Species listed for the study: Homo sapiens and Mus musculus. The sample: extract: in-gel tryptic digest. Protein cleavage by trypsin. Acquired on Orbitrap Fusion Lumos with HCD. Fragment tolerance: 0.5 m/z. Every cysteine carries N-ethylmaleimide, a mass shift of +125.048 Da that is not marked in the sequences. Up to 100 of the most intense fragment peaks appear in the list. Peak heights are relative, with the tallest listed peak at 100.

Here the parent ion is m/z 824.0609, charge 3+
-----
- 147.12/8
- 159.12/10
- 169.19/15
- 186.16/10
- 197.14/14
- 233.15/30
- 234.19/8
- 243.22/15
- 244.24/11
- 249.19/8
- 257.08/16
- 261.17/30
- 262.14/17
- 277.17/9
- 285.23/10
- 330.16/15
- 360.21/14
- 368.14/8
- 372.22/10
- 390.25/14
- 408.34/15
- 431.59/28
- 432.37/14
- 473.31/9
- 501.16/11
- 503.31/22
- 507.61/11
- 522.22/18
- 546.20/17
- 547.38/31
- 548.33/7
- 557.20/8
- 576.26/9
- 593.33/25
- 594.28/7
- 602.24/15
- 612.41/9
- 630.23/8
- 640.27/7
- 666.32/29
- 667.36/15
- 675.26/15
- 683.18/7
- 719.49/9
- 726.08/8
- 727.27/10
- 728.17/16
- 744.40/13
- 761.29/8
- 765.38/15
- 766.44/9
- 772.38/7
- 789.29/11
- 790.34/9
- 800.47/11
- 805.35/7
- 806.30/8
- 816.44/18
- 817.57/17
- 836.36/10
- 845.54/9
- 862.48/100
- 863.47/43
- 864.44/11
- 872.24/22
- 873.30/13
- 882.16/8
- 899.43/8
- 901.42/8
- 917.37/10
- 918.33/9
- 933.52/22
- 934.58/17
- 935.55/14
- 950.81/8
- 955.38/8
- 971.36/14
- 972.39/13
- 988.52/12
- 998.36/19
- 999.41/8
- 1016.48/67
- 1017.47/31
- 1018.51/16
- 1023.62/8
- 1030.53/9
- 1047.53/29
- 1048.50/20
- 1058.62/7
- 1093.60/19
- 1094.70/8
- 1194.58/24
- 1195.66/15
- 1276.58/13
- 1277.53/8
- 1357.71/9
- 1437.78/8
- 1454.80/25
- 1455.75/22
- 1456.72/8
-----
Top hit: CTTDENKVPYFNAPVYLENK - 0.99
Molecular formula: C111H164N26O36S | Monoisotopic mass: 2469.1522 Da | Bond coverage: 17 of 19 | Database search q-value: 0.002 | Protein match: H/ACA ribonucleoprotein complex subunit 1 (GAR1, Q9NY12) | Position in protein: 88-107 | Taxon: Homo sapiens | Order not shown by the fragments: C1-T2, T3-D4
Assignments:
mz,ion
147.12,y(1)
261.17,y(2)
330.16,b(2)
372.22,y(3)-H2O
390.25,y(3)
503.31,y(4)
546.20,b(4)
557.20,b(9) 2+
666.32,y(5)
667.36,y(5) 13C
675.26,b(5)
728.17,y(12) 2+
765.38,y(6)
766.44,y(6) 13C
772.38,b(6)-NH3
789.29,b(6)
805.35,b(13) 2+
862.48,y(7)
863.47,y(7) 13C
899.43,b(7)-H2O
917.37,b(7)
933.52,y(8)
1016.48,b(8)
1017.47,b(8) 13C
1030.53,y(9)-NH3
1047.53,y(9)
1048.50,y(9) 13C
1194.58,y(10)
1195.66,y(10) 13C
1276.58,b(10)
1277.53,b(10) 13C
1357.71,y(11)
1454.80,y(12)
1455.75,y(12) 13C